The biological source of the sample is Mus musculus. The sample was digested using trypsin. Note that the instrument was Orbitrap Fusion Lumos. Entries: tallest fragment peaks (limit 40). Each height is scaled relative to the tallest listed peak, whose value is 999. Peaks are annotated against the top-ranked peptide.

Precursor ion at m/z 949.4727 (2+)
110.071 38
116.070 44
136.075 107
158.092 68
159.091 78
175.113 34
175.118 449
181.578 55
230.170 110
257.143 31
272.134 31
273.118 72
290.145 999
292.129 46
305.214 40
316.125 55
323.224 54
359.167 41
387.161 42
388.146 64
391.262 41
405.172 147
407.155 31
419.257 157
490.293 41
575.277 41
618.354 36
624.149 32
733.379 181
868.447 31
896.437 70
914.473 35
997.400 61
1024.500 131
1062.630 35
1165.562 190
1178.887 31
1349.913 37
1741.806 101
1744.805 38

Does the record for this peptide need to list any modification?
Yes, specifically a TMTpro tag on the N-terminus and deamidation on N11.

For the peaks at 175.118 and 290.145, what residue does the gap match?
With a residue mass of 115.027, aspartate (D) matches the gap of 115.027.

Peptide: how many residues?
Residues: 13.

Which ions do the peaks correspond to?
| m/z | ion |
|---|---|
| 175.118 | y1 |
| 290.145 | y2 |
| 405.172 | y3 |
| 575.277 | y5 |
| 1165.562 | y9 |
| 419.257 | b1 |
| 490.293 | b2 |
| 618.354 | b3 |
| 733.379 | b4 |
| 896.437 | b5 |
| 1024.500 | b6 |
| 158.092 | y1-NH3 |
| 272.134 | y2-H2O |
| 273.118 | y2-NH3 |
| 387.161 | y3-H2O |
| 388.146 | y3-NH3 |
| 391.262 | a1 |
| 868.447 | a5 |
| 292.129 | int(YQ) |
| 407.155 | int(QDY) |
| 136.075 | Imm-Y |
| 159.091 | Imm-W |
| 305.214 | tag ion |

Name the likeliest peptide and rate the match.
1. (tmtpro)-NAQDYQWIGLN(deam)DR	99%